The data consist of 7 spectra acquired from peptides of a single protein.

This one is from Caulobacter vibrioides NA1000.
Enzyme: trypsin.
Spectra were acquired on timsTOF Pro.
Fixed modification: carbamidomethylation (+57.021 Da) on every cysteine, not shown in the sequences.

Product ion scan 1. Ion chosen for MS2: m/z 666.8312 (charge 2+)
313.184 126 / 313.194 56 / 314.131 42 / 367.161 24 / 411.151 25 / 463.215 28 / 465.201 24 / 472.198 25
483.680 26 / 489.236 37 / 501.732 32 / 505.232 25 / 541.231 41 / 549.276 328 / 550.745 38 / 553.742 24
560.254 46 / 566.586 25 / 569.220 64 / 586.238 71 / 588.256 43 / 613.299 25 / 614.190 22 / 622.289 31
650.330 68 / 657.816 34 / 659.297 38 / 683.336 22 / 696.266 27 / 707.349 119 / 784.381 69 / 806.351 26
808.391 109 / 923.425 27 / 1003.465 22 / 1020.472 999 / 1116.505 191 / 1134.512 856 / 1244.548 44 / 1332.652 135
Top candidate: VVNPDTGTPYNR (very strong, 99%)
Fragment assignments: {"b3": 313.184, "int PDT": 314.131, "y9-H2O++": 501.732, "y4": 549.276, "y5": 650.330, "precursor-H2O++": 657.816, "b7": 683.336, "y6": 707.349, "b8": 784.381, "y7": 808.391, "y8": 923.425, "y9": 1020.472, "y10-H2O": 1116.505, "y10": 1134.512, "precursor": 1332.652}

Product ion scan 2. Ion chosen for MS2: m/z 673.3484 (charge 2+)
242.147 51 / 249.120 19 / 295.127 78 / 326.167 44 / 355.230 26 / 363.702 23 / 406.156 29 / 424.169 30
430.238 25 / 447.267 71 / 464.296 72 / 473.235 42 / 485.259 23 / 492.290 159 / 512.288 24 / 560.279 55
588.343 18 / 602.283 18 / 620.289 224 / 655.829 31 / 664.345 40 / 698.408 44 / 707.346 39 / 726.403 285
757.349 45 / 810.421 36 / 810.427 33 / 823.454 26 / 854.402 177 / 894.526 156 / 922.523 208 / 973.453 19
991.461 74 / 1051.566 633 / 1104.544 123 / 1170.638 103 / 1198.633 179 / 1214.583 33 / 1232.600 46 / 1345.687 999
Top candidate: LQLHPHPVEFE (very strong, 99%)
Fragment assignments: {"b2": 242.147, "y2": 295.127, "int PVE": 326.167, "b3": 355.230, "b6++": 363.702, "y3-H2O": 406.156, "y3": 424.169, "a4": 464.296, "int PVEF": 473.235, "int LHPH": 485.259, "b4": 492.290, "int PHPVE": 560.279, "y5-H2O": 602.283, "y5": 620.289, "precursor-H2O++": 664.345, "a6": 698.408, "int PHPVEF": 707.346, "b6": 726.403, "y6": 757.349, "b7": 823.454, "y7": 854.402, "a8": 894.526, "b8": 922.523, "y8-H2O": 973.453, "y8": 991.461, "b9": 1051.566, "y9": 1104.544, "a10": 1170.638, "b10": 1198.633, "y10-H2O": 1214.583, "y10": 1232.600, "precursor": 1345.687}

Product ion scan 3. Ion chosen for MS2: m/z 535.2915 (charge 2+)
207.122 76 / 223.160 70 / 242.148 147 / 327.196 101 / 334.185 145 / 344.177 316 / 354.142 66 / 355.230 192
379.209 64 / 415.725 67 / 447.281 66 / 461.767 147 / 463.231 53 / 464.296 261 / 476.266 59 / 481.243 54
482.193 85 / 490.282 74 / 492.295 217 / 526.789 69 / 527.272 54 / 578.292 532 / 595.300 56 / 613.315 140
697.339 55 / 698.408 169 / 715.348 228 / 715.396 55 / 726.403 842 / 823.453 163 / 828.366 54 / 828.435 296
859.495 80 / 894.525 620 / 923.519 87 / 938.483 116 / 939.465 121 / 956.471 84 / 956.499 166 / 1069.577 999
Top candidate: LQLHPHPVE (very strong, 99%)
Fragment assignments: {"b2": 242.148, "int HPV": 334.185, "y3": 344.177, "b3": 355.230, "int QLH": 379.209, "b8++": 461.767, "y4-H2O": 463.231, "a4": 464.296, "y4": 481.243, "b4": 492.295, "precursor-NH3++": 526.789, "y5": 578.292, "y6-H2O": 697.339, "a6": 698.408, "y6": 715.348, "b6": 726.403, "b7": 823.453, "y7": 828.435, "y8-H2O": 938.483, "y8-NH3": 939.465, "y8": 956.499, "precursor": 1069.577}

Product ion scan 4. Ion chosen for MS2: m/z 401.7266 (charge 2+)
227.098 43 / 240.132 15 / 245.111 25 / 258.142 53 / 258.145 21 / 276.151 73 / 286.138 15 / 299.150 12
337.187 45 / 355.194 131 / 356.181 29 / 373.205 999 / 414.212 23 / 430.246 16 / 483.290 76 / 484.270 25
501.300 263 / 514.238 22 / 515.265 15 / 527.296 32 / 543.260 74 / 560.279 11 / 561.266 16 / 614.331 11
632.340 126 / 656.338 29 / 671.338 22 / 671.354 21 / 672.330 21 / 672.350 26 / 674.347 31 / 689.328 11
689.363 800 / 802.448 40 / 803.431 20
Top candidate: LGMKPEK (very strong, 99%)
Fragment assignments: {"y2-H2O": 258.145, "y2": 276.151, "y3-H2O": 355.194, "y3-NH3": 356.181, "y3": 373.205, "int GMKP": 414.212, "b4": 430.246, "y4-H2O": 483.290, "y4-NH3": 484.270, "y4": 501.300, "b5": 527.296, "y5-H2O": 614.331, "y5": 632.340, "b6": 656.338, "y6-H2O": 671.354, "y6-NH3": 672.330, "y6": 689.363, "precursor": 802.448}

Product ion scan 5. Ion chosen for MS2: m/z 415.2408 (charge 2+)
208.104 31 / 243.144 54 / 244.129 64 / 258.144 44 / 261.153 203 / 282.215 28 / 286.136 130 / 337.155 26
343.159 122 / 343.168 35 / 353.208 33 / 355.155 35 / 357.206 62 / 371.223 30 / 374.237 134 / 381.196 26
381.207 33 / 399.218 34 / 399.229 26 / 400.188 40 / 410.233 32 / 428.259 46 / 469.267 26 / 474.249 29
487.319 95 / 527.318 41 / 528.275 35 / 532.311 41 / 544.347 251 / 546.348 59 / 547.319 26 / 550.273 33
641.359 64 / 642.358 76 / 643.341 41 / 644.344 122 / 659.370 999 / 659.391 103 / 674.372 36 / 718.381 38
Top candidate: GLDGIINK (very strong, 99%)
Fragment assignments: {"y2-H2O": 243.144, "y2-NH3": 244.129, "a3": 258.144, "y2": 261.153, "b3": 286.136, "b4": 343.159, "y3-NH3": 357.206, "y3": 374.237, "int LDGI": 399.218, "y4": 487.319, "y5-NH3": 527.318, "y5": 544.347, "y6-H2O": 641.359, "y6": 659.370}

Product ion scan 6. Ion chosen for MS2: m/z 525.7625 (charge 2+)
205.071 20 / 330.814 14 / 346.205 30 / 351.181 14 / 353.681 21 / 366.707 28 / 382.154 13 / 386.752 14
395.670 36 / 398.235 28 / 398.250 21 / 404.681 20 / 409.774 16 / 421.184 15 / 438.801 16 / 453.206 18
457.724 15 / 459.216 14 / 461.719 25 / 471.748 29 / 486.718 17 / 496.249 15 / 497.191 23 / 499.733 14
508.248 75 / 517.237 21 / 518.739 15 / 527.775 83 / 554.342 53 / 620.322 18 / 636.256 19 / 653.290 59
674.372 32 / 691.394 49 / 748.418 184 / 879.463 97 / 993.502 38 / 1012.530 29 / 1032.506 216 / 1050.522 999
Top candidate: GNMGHRPGPK (very strong, 99%)
Fragment assignments: {"y6++": 346.205, "b8-NH3++": 395.670, "y4": 398.235, "b5": 497.191, "y5": 554.342, "b6-NH3": 636.256, "b6": 653.290, "y6-NH3": 674.372, "y6": 691.394, "y7": 748.418, "y8": 879.463, "y9": 993.502, "precursor": 1050.522}

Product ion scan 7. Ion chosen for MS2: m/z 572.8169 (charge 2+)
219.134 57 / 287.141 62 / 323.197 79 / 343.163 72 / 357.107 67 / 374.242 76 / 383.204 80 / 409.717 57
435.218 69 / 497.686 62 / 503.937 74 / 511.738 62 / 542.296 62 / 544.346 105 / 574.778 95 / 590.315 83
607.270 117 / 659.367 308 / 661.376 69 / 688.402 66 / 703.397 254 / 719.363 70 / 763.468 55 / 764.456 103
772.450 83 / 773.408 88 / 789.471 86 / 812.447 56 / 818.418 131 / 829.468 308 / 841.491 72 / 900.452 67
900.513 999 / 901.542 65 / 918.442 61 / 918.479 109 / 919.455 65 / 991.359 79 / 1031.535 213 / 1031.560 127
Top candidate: LMAGLDGIINK (strong, 90%)
Fragment assignments: {"int GLDG": 343.163, "y3": 374.242, "y5": 544.346, "y6": 659.367, "y7": 772.450, "y8-NH3": 812.447, "y8": 829.468, "y9": 900.513, "y10": 1031.560}

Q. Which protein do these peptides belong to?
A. Glutamine synthetase (glnA, A0A0H3C9D7).

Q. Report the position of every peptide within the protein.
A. VVNPDTGTPYNR (93-104), GNMGHRPGPK (169-178), LGMKPEK (204-210), LMAGLDGIINK (376-386), GLDGIINK (379-386), LQLHPHPVE (454-462), LQLHPHPVEFE (454-464).

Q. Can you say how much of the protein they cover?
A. The sequence coverage is 51 of 469 residues, equal to 11%.